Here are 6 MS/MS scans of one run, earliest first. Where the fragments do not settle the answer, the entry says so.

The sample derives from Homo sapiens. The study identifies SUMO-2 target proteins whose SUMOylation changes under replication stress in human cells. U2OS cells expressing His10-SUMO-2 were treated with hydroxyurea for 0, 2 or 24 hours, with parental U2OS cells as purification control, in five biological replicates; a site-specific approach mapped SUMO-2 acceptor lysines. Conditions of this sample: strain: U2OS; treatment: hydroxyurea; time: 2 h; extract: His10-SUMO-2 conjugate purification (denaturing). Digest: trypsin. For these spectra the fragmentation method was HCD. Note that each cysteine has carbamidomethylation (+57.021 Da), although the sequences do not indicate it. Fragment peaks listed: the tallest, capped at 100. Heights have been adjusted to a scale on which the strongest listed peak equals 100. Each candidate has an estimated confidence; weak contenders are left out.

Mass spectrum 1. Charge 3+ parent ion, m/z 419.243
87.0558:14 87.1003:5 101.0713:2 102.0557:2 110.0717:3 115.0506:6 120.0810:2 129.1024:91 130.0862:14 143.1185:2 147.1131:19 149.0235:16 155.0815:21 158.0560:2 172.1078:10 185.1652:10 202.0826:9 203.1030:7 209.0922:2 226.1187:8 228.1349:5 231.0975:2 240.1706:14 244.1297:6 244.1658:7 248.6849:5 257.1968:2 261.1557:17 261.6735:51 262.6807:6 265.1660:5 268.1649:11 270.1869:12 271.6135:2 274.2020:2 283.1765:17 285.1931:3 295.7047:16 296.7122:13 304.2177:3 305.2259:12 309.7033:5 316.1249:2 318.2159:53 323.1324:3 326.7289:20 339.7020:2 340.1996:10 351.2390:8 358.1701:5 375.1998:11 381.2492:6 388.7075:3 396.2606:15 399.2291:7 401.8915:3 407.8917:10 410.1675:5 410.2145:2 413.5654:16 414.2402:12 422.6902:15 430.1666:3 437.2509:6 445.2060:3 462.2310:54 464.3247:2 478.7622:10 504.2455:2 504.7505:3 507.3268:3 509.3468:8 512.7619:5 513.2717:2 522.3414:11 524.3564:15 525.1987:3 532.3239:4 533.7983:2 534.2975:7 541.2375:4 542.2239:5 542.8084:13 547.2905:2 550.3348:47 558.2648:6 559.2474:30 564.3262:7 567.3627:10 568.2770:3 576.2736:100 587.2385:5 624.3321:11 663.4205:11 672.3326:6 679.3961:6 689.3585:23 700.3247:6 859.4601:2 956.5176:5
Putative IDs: {"(carb)-KKPGLLNSNNK": "99%"}
Formula: C53H94N18O17
Intensity explained: 56%
Explained peaks: 87.0558 [N immonium] | 129.1024 [y1-H2O+] | 130.0862 [y1-NH3+] | 147.1131 [y1+] | 155.0815 [int(PG)] | 172.1078 [b1+] | 202.0826 [int(NS)] | 228.1349 [int(LN)] | 244.1297 [y2-NH3+] | 261.1557 [y2+] | 268.1649 [int(PGL)] | 283.1765 [b2-NH3+] | 316.1249 [int(NSN)] | 358.1701 [y3-NH3+] | 375.1998 [y3+] | 381.2492 [int(PGLL)] | 396.2606 [int(KPGL)] | 413.5654 [p-NH3+++] | 430.1666 [int(NSNN)] | 437.2509 [b4-NH3+] | 445.2060 [y4-NH3+] | 462.2310 [y4+] | 478.7622 [y9++] | 534.2975 [y10-NH3++] | 542.8084 [y10++] | 550.3348 [b5-NH3+] | 558.2648 [y5-H2O+] | 559.2474 [y5-NH3+] | 567.3627 [b5+] | 576.2736 [y5+] | 663.4205 [b6-NH3+] | 672.3326 [y6-NH3+] | 689.3585 [y6+] | 859.4601 [y8+] | 956.5176 [y9+]

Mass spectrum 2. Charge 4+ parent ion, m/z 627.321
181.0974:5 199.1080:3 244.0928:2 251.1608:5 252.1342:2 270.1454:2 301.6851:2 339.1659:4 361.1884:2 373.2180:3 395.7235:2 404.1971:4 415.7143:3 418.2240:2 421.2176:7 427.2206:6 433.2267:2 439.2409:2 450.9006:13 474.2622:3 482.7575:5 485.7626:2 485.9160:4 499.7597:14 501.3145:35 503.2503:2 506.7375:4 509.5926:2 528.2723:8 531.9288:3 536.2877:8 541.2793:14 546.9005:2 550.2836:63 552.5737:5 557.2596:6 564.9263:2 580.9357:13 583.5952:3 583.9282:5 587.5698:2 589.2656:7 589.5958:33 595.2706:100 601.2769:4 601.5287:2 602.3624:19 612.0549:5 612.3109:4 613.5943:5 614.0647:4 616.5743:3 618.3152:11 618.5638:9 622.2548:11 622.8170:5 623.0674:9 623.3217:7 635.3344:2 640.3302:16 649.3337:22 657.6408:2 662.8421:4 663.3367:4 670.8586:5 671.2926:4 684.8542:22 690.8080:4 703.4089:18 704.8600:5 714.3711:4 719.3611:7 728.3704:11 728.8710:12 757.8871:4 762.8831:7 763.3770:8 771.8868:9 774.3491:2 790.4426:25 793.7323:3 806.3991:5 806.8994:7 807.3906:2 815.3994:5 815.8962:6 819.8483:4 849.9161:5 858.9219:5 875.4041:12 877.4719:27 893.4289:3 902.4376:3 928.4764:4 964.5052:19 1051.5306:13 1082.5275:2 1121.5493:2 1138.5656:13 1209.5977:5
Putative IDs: {"(carb)-RRSNVSSPATPTASSSSSTTPTRK": "99%"}
Formula: C99H172N36O40
Intensity explained: 56%
Explained peaks: 181.0974 [int(TP-H2O)] | 199.1080 [int(TP)] | 251.1608 [y4++] | 270.1454 [b4-H2O++] | 301.6851 [y5++] | 395.7235 [y7++] | 415.7143 [b7++] | 433.2267 [b12+++] | 439.2409 [y8++] | 482.7575 [y9++] | 485.9160 [b14+++] | 499.7597 [b9++] | 501.3145 [y4+] | 541.2793 [b10-H2O++] | 550.2836 [b10++] | 602.3624 [y5+] | 622.8170 [p-H2O++++] | 623.0674 [p-NH3++++] | 623.3217 [p-NH3++++ 13C] | 640.3302 [b12-H2O++] | 649.3337 [b12++] | 684.8542 [b13++] | 703.4089 [y6+] | 719.3611 [b14-H2O++] | 728.3704 [b14++] | 728.8710 [b14++ 13C] | 762.8831 [b15-H2O++] | 763.3770 [b15-NH3++] | 771.8868 [b15++] | 790.4426 [y7+] | 806.3991 [b16-H2O++] | 806.8994 [b16-H2O++ 13C] | 815.3994 [b16++] | 815.8962 [b16++ 13C] | 849.9161 [b17-H2O++] | 858.9219 [b17++] | 877.4719 [y8+] | 893.4289 [b18-H2O++] | 902.4376 [b18++] | 964.5052 [y9+] | 1051.5306 [y10+] | 1082.5275 [b10-NH3+] | 1121.5493 [y11-NH3+] | 1138.5656 [y11+] | 1209.5977 [y12+]

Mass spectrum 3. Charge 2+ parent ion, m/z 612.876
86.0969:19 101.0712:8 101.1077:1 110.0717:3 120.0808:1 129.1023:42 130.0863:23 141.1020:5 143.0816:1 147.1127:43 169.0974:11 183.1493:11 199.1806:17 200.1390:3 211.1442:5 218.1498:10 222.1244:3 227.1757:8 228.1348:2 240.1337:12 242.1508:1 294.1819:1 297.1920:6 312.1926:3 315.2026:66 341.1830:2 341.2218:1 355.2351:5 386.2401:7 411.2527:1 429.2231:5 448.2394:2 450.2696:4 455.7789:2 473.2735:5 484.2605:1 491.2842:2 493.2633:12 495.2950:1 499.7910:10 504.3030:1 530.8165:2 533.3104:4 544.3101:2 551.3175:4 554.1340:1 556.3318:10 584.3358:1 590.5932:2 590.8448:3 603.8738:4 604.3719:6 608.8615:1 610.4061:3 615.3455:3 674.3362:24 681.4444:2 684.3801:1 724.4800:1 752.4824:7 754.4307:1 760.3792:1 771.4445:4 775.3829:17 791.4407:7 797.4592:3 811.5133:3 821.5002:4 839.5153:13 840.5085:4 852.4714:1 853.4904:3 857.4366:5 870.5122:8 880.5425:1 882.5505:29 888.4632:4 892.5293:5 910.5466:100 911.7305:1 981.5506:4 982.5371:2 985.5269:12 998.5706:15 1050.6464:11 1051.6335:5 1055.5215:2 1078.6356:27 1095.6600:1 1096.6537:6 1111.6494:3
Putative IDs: {"ILQVRAASAPAK": "99%"}
Formula: C54H97N17O15
Intensity explained: 78%
Explained peaks: 86.0969 [L/I immonium] | 101.0712 [Q immonium] | 101.1077 [K immonium] | 129.1023 [y1-H2O+] | 130.0863 [y1-NH3+] | 141.1020 [int(AP-CO)] | 143.0816 [int(AA)] | 147.1127 [y1+] | 169.0974 [int(AP)] | 199.1806 [a2+] | 200.1390 [y2-H2O+] | 218.1498 [y2+] | 227.1757 [b2+] | 228.1348 [int(QV)] | 240.1337 [int(APA)] | 242.1508 [int(LQ)] | 297.1920 [y3-H2O+] | 315.2026 [y3+] | 341.2218 [b6++] | 355.2351 [b3+] | 386.2401 [y4+] | 411.2527 [b8-H2O++] | 455.7789 [b9++] | 473.2735 [y5+] | 491.2842 [y10-NH3++] | 495.2950 [b10-H2O++] | 499.7910 [y10++] | 504.3030 [b10++] | 530.8165 [b11-H2O++] | 544.3101 [y6+] | 556.3318 [y11++] | 603.8738 [p-H2O++] | 604.3719 [p-NH3++] | 610.4061 [b5+] | 615.3455 [y7+] | 681.4444 [b6+] | 724.4800 [a7+] | 752.4824 [b7+] | 754.4307 [y8-NH3+] | 771.4445 [y8+] | 811.5133 [a8+] | 821.5002 [b8-H2O+] | 839.5153 [b8+] | 853.4904 [y9-NH3+] | 870.5122 [y9+] | 882.5505 [a9+] | 892.5293 [b9-H2O+] | 910.5466 [b9+] | 981.5506 [y10-NH3+] | 998.5706 [y10+] | 1050.6464 [a11+] | 1078.6356 [b11+] | 1111.6494 [y11+]

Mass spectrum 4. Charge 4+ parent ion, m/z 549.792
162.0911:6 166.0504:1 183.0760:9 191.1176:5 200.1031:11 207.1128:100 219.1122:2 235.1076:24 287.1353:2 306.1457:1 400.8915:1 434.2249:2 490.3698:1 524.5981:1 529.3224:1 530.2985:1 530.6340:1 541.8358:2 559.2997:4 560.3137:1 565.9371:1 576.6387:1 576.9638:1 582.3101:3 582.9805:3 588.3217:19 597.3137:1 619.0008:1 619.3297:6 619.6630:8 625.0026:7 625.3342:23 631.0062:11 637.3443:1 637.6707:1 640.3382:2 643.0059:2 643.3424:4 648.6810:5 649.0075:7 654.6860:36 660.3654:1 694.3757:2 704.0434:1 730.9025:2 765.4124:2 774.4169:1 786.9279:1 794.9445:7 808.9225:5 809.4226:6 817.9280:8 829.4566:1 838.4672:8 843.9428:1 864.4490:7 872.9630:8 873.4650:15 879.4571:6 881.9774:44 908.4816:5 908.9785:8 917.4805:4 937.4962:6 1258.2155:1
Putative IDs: {"SFAQSSGLVRHWRIHTGEK": "90%"}
Formula: C97H150N32O27
Intensity explained: 65%
Explained peaks: 191.1176 [int(FA-CO)] | 200.1031 [int(AQ)] | 207.1128 [a2+] | 219.1122 [int(FA)] | 235.1076 [b2+] | 287.1353 [int(AQS)] | 306.1457 [b3+] | 434.2249 [y4+] | 530.2985 [y13+++] | 530.6340 [y13+++ 13C] | 582.3101 [y9++] | 588.3217 [b15+++] | 631.0062 [y16+++] | 654.6860 [y17+++] | 660.3654 [y10++] | 794.9445 [y13++] | 829.4566 [y14-H2O++] | 838.4672 [y14++] | 872.9630 [b15-H2O++] | 873.4650 [b15-NH3++] | 881.9774 [b15++] | 937.4962 [y16-NH3++]

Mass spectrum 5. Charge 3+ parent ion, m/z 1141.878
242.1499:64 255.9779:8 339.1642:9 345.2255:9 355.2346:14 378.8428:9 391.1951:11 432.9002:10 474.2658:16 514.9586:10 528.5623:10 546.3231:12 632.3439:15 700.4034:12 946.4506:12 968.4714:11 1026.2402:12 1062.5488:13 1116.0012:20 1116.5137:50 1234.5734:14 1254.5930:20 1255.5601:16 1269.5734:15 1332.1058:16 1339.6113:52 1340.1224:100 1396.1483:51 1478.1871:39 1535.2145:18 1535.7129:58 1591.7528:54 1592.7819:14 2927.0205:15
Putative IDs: {"LQLNYLGN(deam)YIPRFWTFETGCTVCDEGLR": "50%", "LQLN(deam)YLGNYIPRFWTFETGCTVCDEGLR": "35%"}
Explained peaks (top candidate): 242.1499 [b2+] | 345.2255 [y3+] | 355.2346 [b3+] | 474.2658 [y4+] | 632.3439 [b5+] | 1116.0012 [y18++] | 1340.1224 [y22++] | 1478.1871 [y24++] | 1535.2145 [y25++] | 1535.7129 [y25++ 13C] | 1591.7528 [y26++]

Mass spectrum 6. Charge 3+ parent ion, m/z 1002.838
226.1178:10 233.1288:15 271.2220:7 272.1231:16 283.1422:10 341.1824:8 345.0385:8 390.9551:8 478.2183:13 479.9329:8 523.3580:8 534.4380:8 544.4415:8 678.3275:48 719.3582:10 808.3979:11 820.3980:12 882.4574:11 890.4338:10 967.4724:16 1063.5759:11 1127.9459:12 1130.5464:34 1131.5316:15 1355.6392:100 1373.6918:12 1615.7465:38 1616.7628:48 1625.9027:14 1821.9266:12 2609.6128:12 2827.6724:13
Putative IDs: {"DVGILVNNVGVFYPYPQYFTQLSEDK at M+1": "85%"}
Formula: C141H205N31O42
Intensity explained: 67%
Explained peaks: 226.1178 [int(PQ)] | 272.1231 [b3+] | 478.2183 [y4+] | 678.3275 [y11++] | 719.3582 [y6+] | 808.3979 [y13++] | 820.3980 [y7+] | 967.4724 [y8+] | 1063.5759 [b11-NH3+] | 1130.5464 [y9+] | 1355.6392 [y11+] | 1373.6918 [b13-NH3+] | 1615.7465 [y13+] | 1616.7628 [y13+ 13C]